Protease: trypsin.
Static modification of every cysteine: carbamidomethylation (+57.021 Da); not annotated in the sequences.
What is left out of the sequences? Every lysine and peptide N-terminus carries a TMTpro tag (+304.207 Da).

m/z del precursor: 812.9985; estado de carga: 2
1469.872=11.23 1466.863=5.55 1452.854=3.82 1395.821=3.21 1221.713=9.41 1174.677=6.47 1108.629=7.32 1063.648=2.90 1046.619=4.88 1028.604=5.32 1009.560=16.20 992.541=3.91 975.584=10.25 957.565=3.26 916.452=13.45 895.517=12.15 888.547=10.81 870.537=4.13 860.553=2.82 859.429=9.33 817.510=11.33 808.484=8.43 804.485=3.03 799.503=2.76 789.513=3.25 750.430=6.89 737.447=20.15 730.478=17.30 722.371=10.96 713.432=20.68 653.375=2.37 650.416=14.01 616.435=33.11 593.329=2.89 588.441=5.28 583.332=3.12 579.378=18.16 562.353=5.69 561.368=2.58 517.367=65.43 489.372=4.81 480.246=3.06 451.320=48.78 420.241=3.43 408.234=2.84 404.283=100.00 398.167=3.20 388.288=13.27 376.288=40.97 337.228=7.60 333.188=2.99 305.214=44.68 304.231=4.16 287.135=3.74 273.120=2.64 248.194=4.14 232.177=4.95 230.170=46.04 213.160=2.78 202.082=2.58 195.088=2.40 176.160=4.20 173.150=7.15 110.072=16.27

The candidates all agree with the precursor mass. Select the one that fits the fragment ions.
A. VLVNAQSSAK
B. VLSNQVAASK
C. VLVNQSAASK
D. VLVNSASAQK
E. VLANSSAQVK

D (VLVNSASAQK). Number of matched b and y ions: 10 for A, 6 for B, 10 for C, 18 for D and 6 for E.

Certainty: 0.99
Assigned peaks: 451.320 [y1] | 579.378 [y2] | 650.416 [y3] | 737.447 [y4] | 808.484 [y5] | 895.517 [y6] | 1009.560 [y7] | 1108.629 [y8] | 1221.713 [y9] | 404.283 [b1] | 517.367 [b2] | 616.435 [b3] | 730.478 [b4] | 817.510 [b5] | 888.547 [b6] | 975.584 [b7] | 1046.619 [b8] | 1174.677 [b9] | 561.368 [y2-H2O] | 562.353 [y2-NH3] | 992.541 [y7-NH3] | 799.503 [b5-H2O] | 870.537 [b6-H2O] | 957.565 [b7-H2O] | 1028.604 [b8-H2O] | 376.288 [a1] | 489.372 [a2] | 588.441 [a3] | 789.513 [a5] | 860.553 [a6] | 804.485 [prec-NH3 2+] | 202.082 [int. NS] | 213.160 [int. LV] | 273.120 [int. NSA] | 287.135 [int. SAQ] | 305.214 [cleaved tag]